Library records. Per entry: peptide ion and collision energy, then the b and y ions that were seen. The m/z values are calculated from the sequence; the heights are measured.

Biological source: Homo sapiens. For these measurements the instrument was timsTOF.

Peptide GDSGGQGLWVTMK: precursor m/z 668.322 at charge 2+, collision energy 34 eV
278.153 244 y2+
317.109 391 b4+
374.131 354 b5+
379.201 670 y3+
478.269 642 y4+
502.189 157 b6+
559.211 276 b7+
664.349 445 y5+
672.295 188 b8+
777.433 172 y6+
834.454 999 y7+
858.374 235 b9+
957.442 138 b10+
962.513 279 y8+
1019.534 144 y9+
1076.556 470 y10+
1163.588 138 y11+

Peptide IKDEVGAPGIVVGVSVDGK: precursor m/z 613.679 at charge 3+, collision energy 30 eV
302.669 373 y6++
319.161 400 y3+
357.213 304 b3+
380.714 515 y8++
418.230 384 y4+
430.248 296 y9++
434.232 553 b9++
486.256 273 b4+
490.774 327 b10++
505.262 388 y5+
540.308 277 b11++
563.827 423 y12++
585.324 173 b5+
604.330 215 y6+
618.353 296 b13++
642.346 234 b6+
661.352 999 y7+
713.383 411 b7+
760.420 680 y8+
810.436 223 b8+
859.488 726 y9+
867.457 707 b9+
980.541 496 b10+
1029.594 242 y11+
1079.609 250 b11+
1235.699 204 b13+

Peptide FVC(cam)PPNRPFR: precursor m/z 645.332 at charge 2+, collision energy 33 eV
247.144 731 b2+
407.175 340 b3+
419.240 627 y3+
601.280 999 b5+
689.384 300 y5+
786.437 353 y6+
883.490 248 y7+
1043.520 202 y8+
1115.546 490 b9+

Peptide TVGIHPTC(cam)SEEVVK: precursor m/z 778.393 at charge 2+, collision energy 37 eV
258.145 407 b3+
345.250 251 y3+
371.229 287 b4+
474.292 301 y4+
508.288 999 b5+
690.367 233 y6+
866.419 356 b8+
951.445 189 y8+
1048.498 483 y9+
1082.494 251 b10+
1185.557 142 y10+
1211.536 272 b11+
1310.604 134 b12+

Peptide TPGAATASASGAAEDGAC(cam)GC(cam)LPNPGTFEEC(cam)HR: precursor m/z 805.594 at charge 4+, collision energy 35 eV
439.185 431 y6++
499.251 369 b6+
566.746 643 y9++
623.767 684 y10++
657.320 390 b8+
672.294 527 y11++
728.357 541 b9+
728.836 663 y12++
730.294 356 y5+
808.851 321 y13++
815.389 369 b10+
837.362 554 y14++
872.411 807 b11+
877.362 281 y6+
917.377 814 y15++
943.448 335 b12+
952.895 876 y16++
978.410 575 y7+
981.406 999 y17++
1014.485 397 b13+
1038.920 281 y18++
1103.441 588 y19++
1132.484 328 y9+
1138.959 568 y20++
1143.528 287 b14+
1174.478 670 y21++
1258.555 383 b15+
1315.576 267 b16+
1343.580 328 y11+
1456.664 424 y12+

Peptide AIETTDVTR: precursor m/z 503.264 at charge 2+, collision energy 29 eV
375.235 677 y3+
490.262 494 y4+
591.310 370 y5+
631.293 462 b6+
692.357 741 y6+
821.400 999 y7+

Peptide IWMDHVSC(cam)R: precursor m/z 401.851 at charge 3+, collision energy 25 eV
300.171 179 b2+
329.658 779 y5++
335.150 298 y2+
387.172 457 y6++
422.182 477 y3+
452.692 999 y7++
521.250 722 y4+
545.732 387 y8++
546.238 734 b4+
658.309 493 y5+
773.336 762 y6+
904.376 567 y7+

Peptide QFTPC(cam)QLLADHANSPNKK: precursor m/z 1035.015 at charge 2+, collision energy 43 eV
486.303 585 y4+
573.336 696 y5+
687.378 373 y6+
1010.501 999 y9+
1081.538 818 y10+
1174.556 333 b10+

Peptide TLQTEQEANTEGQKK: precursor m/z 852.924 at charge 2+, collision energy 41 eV
275.208 835 y2+
343.198 999 b3+
444.245 514 b4+
460.288 428 y4+
573.288 564 b5+
589.330 342 y5+
690.378 835 y6+
701.346 350 b6+
804.421 300 y7+
875.458 385 y8+
901.426 364 b8+
1004.501 614 y9+
1116.517 235 b10+
1132.559 492 y10+
1261.602 307 y11+
1362.650 521 y12+
1603.792 193 y14+

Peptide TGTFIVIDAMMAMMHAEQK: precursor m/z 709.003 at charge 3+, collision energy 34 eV
260.124 555 b3+
404.214 431 y3+
407.193 522 b4+
475.251 777 y4+
520.277 229 b5+
604.258 568 y10++
612.310 751 y5+
619.345 620 b6+
639.777 692 y11++
697.290 699 y12++
732.429 614 b7+
743.350 313 y6+
753.832 999 y13++
803.366 529 y14++
859.908 666 y15++
874.391 568 y7+
918.493 366 b9+
933.443 477 y16++
945.428 281 y8+
983.966 529 y17++
1012.477 281 y18++
1049.534 385 b10+
1076.469 202 y9+
1207.509 202 y10+
1278.546 202 y11+
1393.573 392 y12+

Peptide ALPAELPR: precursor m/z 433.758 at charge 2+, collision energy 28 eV
272.172 142 y2+
282.181 161 b3+
353.218 160 b4+
385.256 212 y3+
514.298 999 y4+
595.345 152 b6+
692.398 48 b7+

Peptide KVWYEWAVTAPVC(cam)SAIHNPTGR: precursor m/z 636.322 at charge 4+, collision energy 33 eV
232.140 156 y2+
341.175 285 y6++
414.250 199 b3+
430.241 635 y4+
446.721 210 b6++
482.240 206 b7++
531.774 213 b8++
544.284 81 y5+
556.767 340 y10++
577.313 164 b4+
606.301 302 y11++
654.828 999 y12++
681.343 92 y6+
690.346 241 y13++
706.356 81 b5+
715.877 305 b12++
740.870 394 y14++
794.427 272 y7+
825.923 256 y16++
865.464 142 y8+
892.435 123 b6+
918.962 134 y17++
931.469 107 b16++
952.496 294 y9+
963.472 427 b7+
1062.541 83 b8+
1112.527 270 y10+
1163.588 72 b9+
1211.595 186 y11+

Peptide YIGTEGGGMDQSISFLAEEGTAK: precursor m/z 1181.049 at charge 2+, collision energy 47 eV
376.219 816 y4+
505.262 999 y5+
564.266 296 b5+
678.309 673 b7+
705.341 744 y7+
735.331 398 b8+
981.398 703 b10+
1052.526 398 y10+
1109.457 642 b11+
1196.489 744 b12+
1252.642 560 y12+
1380.701 336 y13+

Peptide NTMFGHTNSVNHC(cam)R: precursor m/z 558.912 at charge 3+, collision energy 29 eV
236.608 726 y3++
386.680 737 y6++
472.209 160 y3+
494.225 347 y8++
562.754 855 y9++
586.251 422 y4+
591.265 999 y10++
664.799 219 y11++
670.794 529 b12++
685.320 379 y5+
688.287 331 b6+
730.320 662 y12++
772.352 144 y6+
780.843 144 y13++
789.335 299 b7+
886.395 219 y7+
903.378 460 b8+
987.443 417 y8+